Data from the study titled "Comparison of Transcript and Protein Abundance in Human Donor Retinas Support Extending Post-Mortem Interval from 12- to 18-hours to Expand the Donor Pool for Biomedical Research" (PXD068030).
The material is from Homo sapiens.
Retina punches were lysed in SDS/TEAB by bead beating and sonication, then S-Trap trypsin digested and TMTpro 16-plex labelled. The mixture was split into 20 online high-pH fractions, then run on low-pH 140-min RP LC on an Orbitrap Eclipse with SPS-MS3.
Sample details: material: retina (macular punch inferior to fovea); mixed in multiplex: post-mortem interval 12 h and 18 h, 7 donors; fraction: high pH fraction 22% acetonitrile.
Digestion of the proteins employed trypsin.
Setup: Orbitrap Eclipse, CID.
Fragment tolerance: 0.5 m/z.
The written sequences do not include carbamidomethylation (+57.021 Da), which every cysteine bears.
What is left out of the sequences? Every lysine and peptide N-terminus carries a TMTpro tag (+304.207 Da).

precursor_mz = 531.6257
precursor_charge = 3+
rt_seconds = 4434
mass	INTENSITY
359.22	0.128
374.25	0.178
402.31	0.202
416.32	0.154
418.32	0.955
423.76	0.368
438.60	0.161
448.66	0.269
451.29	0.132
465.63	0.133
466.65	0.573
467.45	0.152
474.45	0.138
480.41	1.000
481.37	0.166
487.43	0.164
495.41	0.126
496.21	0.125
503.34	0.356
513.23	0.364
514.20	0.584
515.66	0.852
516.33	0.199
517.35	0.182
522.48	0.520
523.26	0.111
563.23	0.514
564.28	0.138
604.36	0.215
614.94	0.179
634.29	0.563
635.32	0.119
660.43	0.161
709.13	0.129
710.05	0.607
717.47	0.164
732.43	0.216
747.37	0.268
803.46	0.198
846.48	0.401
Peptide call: LDALEIACEVR 0.99
Elemental formula: C62[13C]7H118N16[15N]2O22S | Theoretical neutral mass: 1591.8564 Da | Precursor mass error: -0.7 ppm | Intensity explained: 54% | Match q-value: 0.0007 | From protein: Coiled-coil and C2 domain-containing protein 1A (CC2D1A, Q6P1N0) | Protein positions: 758-768 | Taxon: Homo sapiens | Neutral mass: 1591.855 Da
Ions assigned: 374.25 -> y6^2+, 418.32 -> b1, 423.76 -> b5^2+, 480.41 -> b6^2+, 495.41 -> y8^2+, 515.66 -> b7^2+, 563.23 -> y4, 564.28 -> y4 iso1, 604.36 -> b3, 634.29 -> y5, 635.32 -> y5 iso1, 660.43 -> b9^2+, 710.05 -> b10^2+, 717.47 -> b4, 747.37 -> y6, 846.48 -> b5